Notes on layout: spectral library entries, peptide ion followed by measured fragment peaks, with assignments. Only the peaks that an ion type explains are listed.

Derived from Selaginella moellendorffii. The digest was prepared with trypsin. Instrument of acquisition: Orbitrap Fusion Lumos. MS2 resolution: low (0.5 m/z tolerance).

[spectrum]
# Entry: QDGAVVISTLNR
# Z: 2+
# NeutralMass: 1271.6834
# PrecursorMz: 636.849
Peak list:
- m/z 355.28, abundance 32, id b4-NH3
- m/z 372.31, abundance 33, id b4
- m/z 443.39, abundance 20, id a5
- m/z 454.32, abundance 95, id b5-NH3
- m/z 471.36, abundance 52, id b5
- m/z 503.46, abundance 50, id y4
- m/z 553.42, abundance 126, id b6-NH3
- m/z 554.43, abundance 31, id b6-NH3 isotope
- m/z 570.51, abundance 55, id b6
- m/z 590.56, abundance 232, id y5
- m/z 591.53, abundance 51, id y5 isotope
- m/z 628.23, abundance 999, id precursor-H2O++
- m/z 666.53, abundance 54, id b7-NH3
- m/z 683.61, abundance 59, id b7
- m/z 703.60, abundance 322, id y6
- m/z 704.60, abundance 95, id y6 isotope
- m/z 770.56, abundance 22, id b8
- m/z 785.64, abundance 32, id y7-NH3
- m/z 802.67, abundance 363, id y7
- m/z 803.66, abundance 113, id y7 isotope
- m/z 871.68, abundance 43, id b9
- m/z 901.78, abundance 136, id y8
- m/z 902.80, abundance 59, id y8 isotope
- m/z 1029.86, abundance 53, id y10
- m/z 1030.89, abundance 32, id y10 isotope
ID confidence: firm

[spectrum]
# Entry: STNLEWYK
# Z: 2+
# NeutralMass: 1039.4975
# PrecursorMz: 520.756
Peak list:
- m/z 303.23, abundance 38, id b3
- m/z 310.31, abundance 36, id y2
- m/z 496.43, abundance 105, id y3
- m/z 497.39, abundance 40, id y3 isotope
- m/z 512.07, abundance 999, id precursor-H2O++
- m/z 625.45, abundance 304, id y4
- m/z 626.50, abundance 136, id y4 isotope
- m/z 731.56, abundance 51, id b6
- m/z 738.58, abundance 150, id y5
- m/z 739.57, abundance 56, id y5 isotope
- m/z 852.62, abundance 557, id y6
- m/z 853.59, abundance 296, id y6 isotope
- m/z 894.64, abundance 51, id b7
ID confidence: firm

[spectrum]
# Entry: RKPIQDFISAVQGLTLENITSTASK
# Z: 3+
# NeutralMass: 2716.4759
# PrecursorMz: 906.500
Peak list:
- m/z 594.55, abundance 232, id y6
- m/z 692.71, abundance 427, id b12++
- m/z 721.27, abundance 324, id b13++
- m/z 768.85, abundance 201, id b14-H2O++
- m/z 777.83, abundance 888, id b14++
- m/z 821.65, abundance 419, id y8
- m/z 822.68, abundance 219, id y8 isotope
- m/z 828.39, abundance 962, id b15++
- m/z 884.99, abundance 999, id b16++
- m/z 950.68, abundance 752, id y9
- m/z 951.78, abundance 383, id y9 isotope
- m/z 1006.34, abundance 323, id b18++
- m/z 1063.05, abundance 878, id b19++
- m/z 1063.84, abundance 753, id y10
- m/z 1064.84, abundance 373, id y10 isotope
- m/z 1113.22, abundance 304, id b20++
- m/z 1156.95, abundance 369, id b21++ or b10
- m/z 1164.86, abundance 791, id y11
- m/z 1165.96, abundance 428, id y11 isotope
- m/z 1243.08, abundance 354, id b23++
- m/z 1256.02, abundance 238, id b11
- m/z 1277.98, abundance 248, id y12
- m/z 1286.69, abundance 218, id b24++
- m/z 1335.05, abundance 447, id y13
- m/z 1336.01, abundance 290, id y13 isotope
ID confidence: firm

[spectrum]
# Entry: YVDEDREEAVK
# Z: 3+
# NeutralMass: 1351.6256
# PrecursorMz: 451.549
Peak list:
- m/z 235.17, abundance 115, id a2
- m/z 263.21, abundance 40, id b2
- m/z 424.02, abundance 44, id y7++
- m/z 488.53, abundance 30, id y8++
- m/z 546.06, abundance 999, id y9++
- m/z 595.61, abundance 168, id y10++
ID confidence: firm

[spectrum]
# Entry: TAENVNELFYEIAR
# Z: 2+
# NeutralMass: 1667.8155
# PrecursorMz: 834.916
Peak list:
- m/z 488.43, abundance 319, id y4
- m/z 489.47, abundance 133, id y4 isotope
- m/z 515.34, abundance 237, id b5
- m/z 651.47, abundance 625, id y5
- m/z 652.52, abundance 227, id y5 isotope
- m/z 684.54, abundance 153, id y11++
- m/z 741.43, abundance 204, id b7-NH3
- m/z 749.26, abundance 309, id y12++
- m/z 758.54, abundance 287, id b7
- m/z 798.59, abundance 657, id y6
- m/z 826.31, abundance 675, id precursor-H2O++
- m/z 871.59, abundance 201, id b8
- m/z 911.68, abundance 486, id y7
- m/z 1001.65, abundance 128, id b9-NH3
- m/z 1018.62, abundance 275, id b9
- m/z 1019.67, abundance 129, id b9 isotope
- m/z 1040.70, abundance 268, id y8
- m/z 1041.76, abundance 168, id y8 isotope
- m/z 1154.83, abundance 999, id y9
- m/z 1155.82, abundance 898, id y9 isotope
- m/z 1181.82, abundance 122, id b10
- m/z 1367.99, abundance 308, id y11
- m/z 1369.06, abundance 204, id y11 isotope
ID confidence: firm